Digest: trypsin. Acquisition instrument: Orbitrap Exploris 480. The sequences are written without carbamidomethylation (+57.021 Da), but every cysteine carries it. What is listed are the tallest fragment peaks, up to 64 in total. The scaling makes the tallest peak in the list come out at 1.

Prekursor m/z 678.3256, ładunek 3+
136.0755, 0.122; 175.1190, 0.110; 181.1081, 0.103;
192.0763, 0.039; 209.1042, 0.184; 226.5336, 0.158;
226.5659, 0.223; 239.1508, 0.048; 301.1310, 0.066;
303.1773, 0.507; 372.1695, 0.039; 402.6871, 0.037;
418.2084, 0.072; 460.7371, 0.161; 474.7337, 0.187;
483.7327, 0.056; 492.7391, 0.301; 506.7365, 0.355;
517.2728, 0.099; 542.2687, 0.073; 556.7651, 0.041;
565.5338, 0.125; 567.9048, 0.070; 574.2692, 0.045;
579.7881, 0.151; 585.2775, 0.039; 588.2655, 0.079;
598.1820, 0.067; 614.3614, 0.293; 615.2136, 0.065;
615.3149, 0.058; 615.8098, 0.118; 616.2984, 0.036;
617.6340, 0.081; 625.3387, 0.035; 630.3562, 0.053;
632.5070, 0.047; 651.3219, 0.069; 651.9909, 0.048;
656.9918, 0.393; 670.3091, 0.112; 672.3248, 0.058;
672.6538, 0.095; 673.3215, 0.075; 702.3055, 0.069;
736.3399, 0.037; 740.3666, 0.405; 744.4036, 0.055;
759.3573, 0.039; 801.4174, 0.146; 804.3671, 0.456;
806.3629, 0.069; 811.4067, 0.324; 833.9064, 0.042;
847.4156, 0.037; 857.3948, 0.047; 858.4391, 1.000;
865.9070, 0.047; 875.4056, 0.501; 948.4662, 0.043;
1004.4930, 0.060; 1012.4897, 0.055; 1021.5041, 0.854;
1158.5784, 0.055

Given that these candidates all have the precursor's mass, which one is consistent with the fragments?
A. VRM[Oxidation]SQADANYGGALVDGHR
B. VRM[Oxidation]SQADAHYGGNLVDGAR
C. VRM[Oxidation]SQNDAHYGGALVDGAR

Choose B, VRM[Oxidation]SQADAHYGGNLVDGAR. b and y ions matched to peaks: 7 for A, 19 for B and 8 for C.

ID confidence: 99%
Annotation:
136.0755	imm Y
175.1190	y1
181.1081	internal AH-28
209.1042	internal AH
239.1508	b2-17
301.1310	internal HY
303.1773	y3
372.1695	internal AHY
402.6871	b7^2
418.2084	y4
506.7365	b9^2
517.2728	y5
579.7881	y11^2
588.2655	b10^2
615.3149	y12^2
625.3387	b6-64
630.3562	y6
656.9918	precursor-64^3
672.3248	precursor-18^3
672.6538	precursor-17^3
702.3055	b13^2
740.3666	b7-64
744.4036	y7
801.4174	y8
804.3671	b7
811.4067	b8-64
857.3948	b8-18
858.4391	y9
865.9070	b16^2
875.4056	b8
948.4662	b9-64
1004.4930	y10-17
1021.5041	y10
1158.5784	y11